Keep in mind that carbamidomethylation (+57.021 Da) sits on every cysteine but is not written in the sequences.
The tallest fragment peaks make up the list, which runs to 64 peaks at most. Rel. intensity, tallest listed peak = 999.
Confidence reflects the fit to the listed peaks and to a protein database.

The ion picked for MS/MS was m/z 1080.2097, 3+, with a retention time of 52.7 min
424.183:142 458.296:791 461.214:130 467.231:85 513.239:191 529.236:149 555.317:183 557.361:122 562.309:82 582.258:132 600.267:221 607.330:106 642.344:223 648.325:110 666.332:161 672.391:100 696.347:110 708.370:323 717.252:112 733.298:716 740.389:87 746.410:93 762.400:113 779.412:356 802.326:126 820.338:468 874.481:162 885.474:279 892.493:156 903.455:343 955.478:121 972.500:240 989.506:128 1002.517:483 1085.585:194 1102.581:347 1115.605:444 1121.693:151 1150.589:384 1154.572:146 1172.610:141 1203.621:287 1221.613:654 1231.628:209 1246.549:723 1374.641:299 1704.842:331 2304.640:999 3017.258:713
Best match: IATFFQAIEEAISITTQKPESISPDTQASD [90%]
Modified residues: none; Molecular formula: C142H224N34O52; Calculated monoisotopic mass: 3237.5929 Da; Error: +4.4 ppm; Backbone bonds with an ion: 9 of 29; Order not shown by the fragments: I1-Q6, I12-Q17, P19-I22, P24-D30
Identified fragments:
- 467.231: int. ATFF
- 562.309: b5-H2O
- 600.267: int. PDTQAS
- 708.370: b6
- 733.298: y7
- 779.412: b7
- 802.326: y8-H2O
- 820.338: y8
- 874.481: b8-H2O
- 892.493: b8
- 1150.589: b10
- 1203.621: b11-H2O
- 1221.613: b11
- 1246.549: y12
- 1374.641: y13

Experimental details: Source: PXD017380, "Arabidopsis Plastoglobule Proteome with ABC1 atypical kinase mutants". The biological material was derived from Arabidopsis thaliana. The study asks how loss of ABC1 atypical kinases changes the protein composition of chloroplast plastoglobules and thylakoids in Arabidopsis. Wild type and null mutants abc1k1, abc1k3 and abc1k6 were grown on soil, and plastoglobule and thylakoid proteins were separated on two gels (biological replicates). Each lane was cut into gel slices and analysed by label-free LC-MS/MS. Experimental condition: strain: Col-0; time: 2.5 weeks growth; medium: soil, 16 hour photoperiod. Enzyme used for proteolysis: trypsin. Acquired on Q Exactive.